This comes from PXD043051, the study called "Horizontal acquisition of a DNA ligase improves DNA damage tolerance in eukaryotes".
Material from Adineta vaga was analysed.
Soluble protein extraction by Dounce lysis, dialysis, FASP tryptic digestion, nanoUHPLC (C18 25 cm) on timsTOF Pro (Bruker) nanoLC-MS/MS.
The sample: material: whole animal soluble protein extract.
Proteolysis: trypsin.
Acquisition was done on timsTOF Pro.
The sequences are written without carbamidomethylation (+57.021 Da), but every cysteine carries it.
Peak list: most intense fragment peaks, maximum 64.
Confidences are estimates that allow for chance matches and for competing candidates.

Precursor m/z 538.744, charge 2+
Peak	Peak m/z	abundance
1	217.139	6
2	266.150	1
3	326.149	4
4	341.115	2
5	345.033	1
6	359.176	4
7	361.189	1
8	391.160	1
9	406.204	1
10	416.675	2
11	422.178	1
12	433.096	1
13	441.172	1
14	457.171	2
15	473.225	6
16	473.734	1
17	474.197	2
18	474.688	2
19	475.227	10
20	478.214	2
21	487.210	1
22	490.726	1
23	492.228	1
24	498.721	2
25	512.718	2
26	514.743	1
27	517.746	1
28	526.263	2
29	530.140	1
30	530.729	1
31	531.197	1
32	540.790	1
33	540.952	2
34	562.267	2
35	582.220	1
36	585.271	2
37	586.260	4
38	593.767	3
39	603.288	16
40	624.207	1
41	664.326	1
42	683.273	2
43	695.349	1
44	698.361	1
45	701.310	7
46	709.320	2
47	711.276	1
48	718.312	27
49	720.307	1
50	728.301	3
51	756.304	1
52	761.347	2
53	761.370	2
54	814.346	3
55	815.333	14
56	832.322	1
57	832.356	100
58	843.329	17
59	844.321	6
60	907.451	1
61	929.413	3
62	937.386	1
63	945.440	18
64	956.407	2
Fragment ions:
361.189 → y3+
475.227 → y4+
603.288 → y5+
718.312 → y6+
832.356 → y7+
416.675 → y7++
945.440 → y8+
473.225 → y8++
359.176 → b3+
474.197 → b4+
585.271 → y5-H2O+
586.260 → y5-NH3+
814.346 → y7-H2O+
815.333 → y7-NH3+
457.171 → b4-NH3+
756.304 → b7-NH3+
217.139 → a2+
Leading candidate: MINDQNGER
Chance of being right: 0.99
Not ruled out: nothing close
Formula: C41H69N15O17S
Monoisotopic mass: 1075.4717 Da
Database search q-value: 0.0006
Measured neutral mass: 1075.473 Da
Residues whose order the peaks leave open: G7-R9